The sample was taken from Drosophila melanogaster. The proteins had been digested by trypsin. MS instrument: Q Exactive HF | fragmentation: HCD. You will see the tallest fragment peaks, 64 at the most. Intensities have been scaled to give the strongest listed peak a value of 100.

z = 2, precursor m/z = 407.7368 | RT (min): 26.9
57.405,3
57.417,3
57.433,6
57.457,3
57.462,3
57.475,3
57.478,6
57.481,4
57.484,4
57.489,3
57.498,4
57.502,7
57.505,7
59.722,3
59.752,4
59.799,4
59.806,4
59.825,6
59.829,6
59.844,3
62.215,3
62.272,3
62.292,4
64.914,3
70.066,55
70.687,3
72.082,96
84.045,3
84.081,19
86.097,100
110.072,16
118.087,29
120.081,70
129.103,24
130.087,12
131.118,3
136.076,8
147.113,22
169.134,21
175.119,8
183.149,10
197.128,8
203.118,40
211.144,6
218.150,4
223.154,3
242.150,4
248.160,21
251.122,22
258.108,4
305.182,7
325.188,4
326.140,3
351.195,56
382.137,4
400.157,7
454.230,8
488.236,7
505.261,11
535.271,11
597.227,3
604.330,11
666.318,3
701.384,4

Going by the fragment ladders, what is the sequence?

The 2+ precursor at m/z 407.7368 corresponds to a neutral mass of 813.459 Da.

y ladder as read from the C-terminus, with water plus a proton (19.018) as the base:
y1 147.113: +128.095 = K
y2 248.160: +101.047 = T
y4 505.261: +257.101 = a gap (could be A + W, or C(+57.02) + P, or E + Q, in either order)
y5 604.330: +99.069 = V
y6 701.384: +97.054 = P
From the last y ion to the intact peptide (MH+): 113.08 = L/I

Together the steps give LPV[gap 257.101]TK, with each open stretch written as its mass. L is written for L/I.

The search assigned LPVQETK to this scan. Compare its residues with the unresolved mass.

The gap of 257.101 is QE, calculated 257.101.
The whole peptide comes to 813.460 Da, against 813.459 measured.

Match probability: 95%
Assigned peaks:
70.066  imm(P)
72.082  imm(V)
84.045  imm(E-H2O)
84.081  imm(K-NH3)
86.097  imm(L/I)
129.103  y1-H2O
130.087  y1-NH3
147.113  y1
169.134  int. PV-CO
183.149  a2
197.128  int. PV
211.144  b2
248.160  y2
258.108  int. QE
325.188  int. PVQ
351.195  y6 2+
454.230  int. PVQE
488.236  y4-NH3
505.261  y4
604.330  y5
701.384  y6